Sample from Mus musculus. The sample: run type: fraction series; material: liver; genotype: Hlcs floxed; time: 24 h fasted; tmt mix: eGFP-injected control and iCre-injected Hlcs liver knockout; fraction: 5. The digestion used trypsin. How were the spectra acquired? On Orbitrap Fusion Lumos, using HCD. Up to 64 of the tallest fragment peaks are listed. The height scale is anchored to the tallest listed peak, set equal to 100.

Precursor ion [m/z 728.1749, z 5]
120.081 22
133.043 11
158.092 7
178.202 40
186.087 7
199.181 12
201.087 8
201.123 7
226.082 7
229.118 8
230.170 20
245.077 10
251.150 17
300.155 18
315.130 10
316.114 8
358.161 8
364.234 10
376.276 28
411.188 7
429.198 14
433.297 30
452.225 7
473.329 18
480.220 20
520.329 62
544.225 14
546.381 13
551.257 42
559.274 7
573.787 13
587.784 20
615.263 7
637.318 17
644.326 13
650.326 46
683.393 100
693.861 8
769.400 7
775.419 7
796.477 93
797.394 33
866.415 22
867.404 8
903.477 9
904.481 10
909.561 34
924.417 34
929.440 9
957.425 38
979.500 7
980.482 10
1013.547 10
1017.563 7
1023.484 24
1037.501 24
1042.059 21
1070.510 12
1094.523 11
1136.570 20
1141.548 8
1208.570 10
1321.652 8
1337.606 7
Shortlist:
- DNLHAVFC[+57.0215]LAENAVGPNATRPDDIHLLYSGK[+229.1629] - confident
Mods: carbamidomethylation on C8 and a TMT 6/10/11-plex tag on K31
Formula: C157[13C]4H251N44[15N]O49S
Calculated mass: 3635.8358 Da
Mass error: +0.6 ppm
Explained intensity: 60%
Cleavages seen: 15 of 30
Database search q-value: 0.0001
Protein's organism: Mus musculus
Neutral mass: 3635.838 Da
Fragment assignments: 376.276 [y1+], 433.297 [y2+], 520.329 [y3+], 683.393 [y4+], 796.477 [y5+], 909.561 [y6+], 1013.547 [y16++], 1042.059 [y17++], 480.220 [b4+], 551.257 [b5+], 650.326 [b6+], 797.394 [b7+], 957.425 [b8+], 1070.510 [b9+], 1141.548 [b10+], 452.225 [a4+], 769.400 [a7+], 158.092 [NA-CO internal], 186.087 [NA internal], 201.087 [AE internal], 201.123 [DI-CO internal], 229.118 [DI internal], 251.150 [LH internal], 315.130 [AEN internal], 364.234 [IHL internal], 120.081 [imm F], 133.043 [imm C(cam)], 230.170 [cleaved tag]